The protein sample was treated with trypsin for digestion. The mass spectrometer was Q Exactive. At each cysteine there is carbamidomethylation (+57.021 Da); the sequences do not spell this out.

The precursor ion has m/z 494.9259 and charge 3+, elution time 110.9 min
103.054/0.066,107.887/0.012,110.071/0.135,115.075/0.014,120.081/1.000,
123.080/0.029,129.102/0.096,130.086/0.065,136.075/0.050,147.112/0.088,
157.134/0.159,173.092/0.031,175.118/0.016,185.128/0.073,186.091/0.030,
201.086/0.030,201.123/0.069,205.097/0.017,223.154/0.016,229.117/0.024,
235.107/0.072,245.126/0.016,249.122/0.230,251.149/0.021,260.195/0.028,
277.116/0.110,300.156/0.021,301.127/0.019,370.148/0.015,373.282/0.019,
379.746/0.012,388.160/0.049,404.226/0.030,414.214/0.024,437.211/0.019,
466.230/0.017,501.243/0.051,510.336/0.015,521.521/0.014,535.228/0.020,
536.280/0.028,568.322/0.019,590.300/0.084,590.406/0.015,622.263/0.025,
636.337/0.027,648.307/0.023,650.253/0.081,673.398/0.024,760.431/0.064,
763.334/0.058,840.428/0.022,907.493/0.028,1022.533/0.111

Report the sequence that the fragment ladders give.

Neutral mass 1481.756 Da (precursor m/z 494.9259, 3+).

y-ion ladder, read starting at the C-terminus, from H2O plus a proton (19.018):
y1 147.112: +128.094 = K
y2 260.195: +113.083 = L/I
y3 373.282: +113.087 = L/I
y4 510.336: +137.054 = H
y5 673.398: +163.062 = Y
y6 760.431: +87.033 = S
y7 907.493: +147.062 = F
y8 1022.533: +115.040 = D
Gap from the last y ion to MH+: 460.23 = residues left unassigned

Partial sequence: <460.23>DFSYHLLK. Mass does not tell L from I, so L stands for either.

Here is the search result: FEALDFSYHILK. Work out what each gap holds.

460.23 Da is FEAL, whose residues add up to 460.232.
Peptide mass: 1481.755 Da (calculated).

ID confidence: 0.99
Annotated peaks:
m/z 147.112: y1
m/z 260.195: y2
m/z 373.282: y3
m/z 510.336: y4
m/z 673.398: y5
m/z 760.431: y6
m/z 907.493: y7
m/z 1022.533: y8
m/z 277.116: b2
m/z 129.102: y1-H2O
m/z 130.086: y1-NH3
m/z 249.122: a2
m/z 157.134: internal AL-CO
m/z 173.092: internal EA-CO
m/z 185.128: internal AL
m/z 201.086: internal EA
m/z 201.123: internal LD-CO
m/z 223.154: internal HI-CO
m/z 229.117: internal LD
m/z 235.107: internal FS
m/z 251.149: internal HI
m/z 300.156: internal ALD
m/z 301.127: internal YH
m/z 370.148: internal SYH-H2O
m/z 388.160: internal SYH
m/z 414.214: internal YHI
m/z 501.243: internal SYHI
m/z 535.228: internal FSYH
m/z 110.071: imm. H
m/z 120.081: imm. F
m/z 136.075: imm. Y